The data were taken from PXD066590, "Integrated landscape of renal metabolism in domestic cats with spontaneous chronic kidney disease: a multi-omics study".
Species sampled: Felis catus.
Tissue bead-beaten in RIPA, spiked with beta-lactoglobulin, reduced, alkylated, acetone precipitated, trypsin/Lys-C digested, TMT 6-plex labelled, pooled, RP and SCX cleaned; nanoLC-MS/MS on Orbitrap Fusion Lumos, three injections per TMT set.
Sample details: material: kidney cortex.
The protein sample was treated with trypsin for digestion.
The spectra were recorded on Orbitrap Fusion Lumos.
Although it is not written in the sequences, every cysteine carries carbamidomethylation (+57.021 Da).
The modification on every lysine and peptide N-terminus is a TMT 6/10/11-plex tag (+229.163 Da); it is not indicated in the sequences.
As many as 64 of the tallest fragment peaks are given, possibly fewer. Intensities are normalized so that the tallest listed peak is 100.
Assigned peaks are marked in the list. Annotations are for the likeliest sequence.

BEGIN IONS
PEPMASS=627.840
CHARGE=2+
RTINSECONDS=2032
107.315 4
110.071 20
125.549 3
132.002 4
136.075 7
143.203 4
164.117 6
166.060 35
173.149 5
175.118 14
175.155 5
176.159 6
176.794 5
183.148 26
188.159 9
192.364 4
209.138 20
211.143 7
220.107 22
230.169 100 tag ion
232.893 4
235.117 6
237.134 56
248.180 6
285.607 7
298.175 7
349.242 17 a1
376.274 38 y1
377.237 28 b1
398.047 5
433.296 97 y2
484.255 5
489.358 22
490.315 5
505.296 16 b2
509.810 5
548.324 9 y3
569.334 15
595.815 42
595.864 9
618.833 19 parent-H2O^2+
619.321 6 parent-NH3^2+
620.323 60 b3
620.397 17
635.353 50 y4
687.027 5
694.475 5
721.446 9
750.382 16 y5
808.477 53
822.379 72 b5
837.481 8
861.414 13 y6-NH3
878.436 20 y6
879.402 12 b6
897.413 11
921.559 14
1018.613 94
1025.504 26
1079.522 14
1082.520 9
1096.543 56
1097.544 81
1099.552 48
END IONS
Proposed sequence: FQDSDGK (0.99)
PTMs: only the fixed ones | Elemental formula: C49[13C]8H89N11[15N]2O18 | Calculated mass: 1253.6658 Da | Cleavages seen: 6 of 6 | Protein match: 6-phosphogluconate dehydrogenase, decarboxylating (PGD, A0ABI8A0Y7) | Residues: 242-248